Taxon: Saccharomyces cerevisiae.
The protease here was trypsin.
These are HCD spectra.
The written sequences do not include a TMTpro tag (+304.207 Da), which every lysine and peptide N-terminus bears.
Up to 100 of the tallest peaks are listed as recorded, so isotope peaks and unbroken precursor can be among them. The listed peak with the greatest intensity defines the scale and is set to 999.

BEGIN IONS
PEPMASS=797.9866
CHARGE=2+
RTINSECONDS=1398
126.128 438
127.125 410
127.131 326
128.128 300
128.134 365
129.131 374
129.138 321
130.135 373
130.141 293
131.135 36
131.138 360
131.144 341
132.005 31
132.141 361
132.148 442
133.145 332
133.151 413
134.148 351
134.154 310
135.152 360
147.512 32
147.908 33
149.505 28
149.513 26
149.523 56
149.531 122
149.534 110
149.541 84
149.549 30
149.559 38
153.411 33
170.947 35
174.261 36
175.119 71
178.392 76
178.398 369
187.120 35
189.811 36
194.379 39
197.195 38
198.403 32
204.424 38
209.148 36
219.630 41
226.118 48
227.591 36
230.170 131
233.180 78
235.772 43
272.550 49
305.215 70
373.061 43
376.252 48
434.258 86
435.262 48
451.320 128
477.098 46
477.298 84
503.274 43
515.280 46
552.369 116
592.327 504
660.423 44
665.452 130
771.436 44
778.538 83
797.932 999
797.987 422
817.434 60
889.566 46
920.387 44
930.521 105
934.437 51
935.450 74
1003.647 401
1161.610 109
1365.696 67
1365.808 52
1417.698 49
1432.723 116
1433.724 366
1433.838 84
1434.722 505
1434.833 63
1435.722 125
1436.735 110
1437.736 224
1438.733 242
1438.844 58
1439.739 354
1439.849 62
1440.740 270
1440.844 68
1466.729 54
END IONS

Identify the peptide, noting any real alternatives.
ATDPQILTK [very high, 99%]

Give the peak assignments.
126.128: reporter
127.125: reporter
127.131: reporter
128.128: reporter
128.134: reporter
129.131: reporter
129.138: reporter
130.135: reporter
130.141: reporter
131.135: reporter
131.138: reporter
131.144: reporter
132.141: reporter
132.148: reporter
133.145: reporter
133.151: reporter
134.148: reporter
134.154: reporter
135.152: reporter
305.215: cleaved tag
376.252: b1
451.320: y1
477.298: b2
552.369: y2
592.327: b3
665.452: y3
778.538: y4
797.987: parent 2+
817.434: b5
889.566: y5-NH3
930.521: b6
1003.647: y6

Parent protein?
Protein HLR1 (HLR1, Q04429), residues 221 to 229.

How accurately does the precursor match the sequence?
The mass error is 0.0 ppm, as the calculated m/z is 797.9866.

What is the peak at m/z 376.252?
That peak, m/z 376.252, is b1: the first residue (A), charge 1+.

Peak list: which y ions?
y1, y2, y3, y4 and y6.